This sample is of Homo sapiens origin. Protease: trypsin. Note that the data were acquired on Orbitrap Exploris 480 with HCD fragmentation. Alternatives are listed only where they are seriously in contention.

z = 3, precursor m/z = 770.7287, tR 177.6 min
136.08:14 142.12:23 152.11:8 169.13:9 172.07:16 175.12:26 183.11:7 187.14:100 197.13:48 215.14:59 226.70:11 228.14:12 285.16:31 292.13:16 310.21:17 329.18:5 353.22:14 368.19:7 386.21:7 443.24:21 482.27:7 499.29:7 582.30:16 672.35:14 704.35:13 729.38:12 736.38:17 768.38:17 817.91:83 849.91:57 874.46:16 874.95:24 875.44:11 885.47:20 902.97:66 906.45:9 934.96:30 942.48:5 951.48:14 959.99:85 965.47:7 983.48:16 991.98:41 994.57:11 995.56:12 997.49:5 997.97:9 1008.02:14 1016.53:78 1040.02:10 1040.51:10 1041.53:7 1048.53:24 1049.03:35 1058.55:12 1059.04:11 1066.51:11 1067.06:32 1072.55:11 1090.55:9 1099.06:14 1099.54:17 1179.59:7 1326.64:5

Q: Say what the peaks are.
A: y1 +R at 175.12, y4 +PFY at 582.30, y5 +F at 729.38, y6 +R at 885.47, y6^2+ at 443.24, y10^2+ at 704.35, y11^2+ +Q at 768.38, y12^2+ +Y at 849.91, y13^2+ +I at 906.45, y14^2+ +G at 934.96, y15^2+ +N at 991.98, y16^2+ +L at 1048.53, y17^2+ +T at 1099.06, b2 +IT at 215.14, b5 +LNG at 499.29, y7-NH3 at 983.48, y10-CH4SO^2+ at 672.35, y11-CH4SO^2+ at 736.38, y12-CH4SO^2+ at 817.91, y13-CH4SO^2+ at 874.46, y14-CH4SO^2+ at 902.97, y15-CH4SO^2+ at 959.99, y16-CH4SO^2+ at 1016.53, y16-NH3^2+ at 1040.02, y17-NH3^2+ at 1090.55, b2-H2O at 197.13, b3-H2O at 310.21, b5-NH3 at 482.27, a2 at 187.14, int(NG) at 172.07, int(LN) at 228.14, int(LNG) at 285.16, int(YQ) at 292.13, int(TLN) at 329.18, int(TLNG) at 386.21, immonium Y at 136.08, y13-CH4SO^2+ 13C at 874.95, y16^2+ 13C at 1049.03

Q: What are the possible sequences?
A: ITLNGIYQFIM(+15.99)DRFPFYR, very high, 99%

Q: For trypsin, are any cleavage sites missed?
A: Count: 1. Location: after R13.

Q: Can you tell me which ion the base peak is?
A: m/z 187.14 corresponds to a2, i.e. the first 2 residues (IT), charge 1+, minus CO.

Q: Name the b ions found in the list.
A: b2 and b5.

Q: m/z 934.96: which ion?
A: The ion y14^2+ gives the peak at m/z 934.96; it corresponds to the last 14 residues (GIYQFIMDRFPFYR), charge 2+.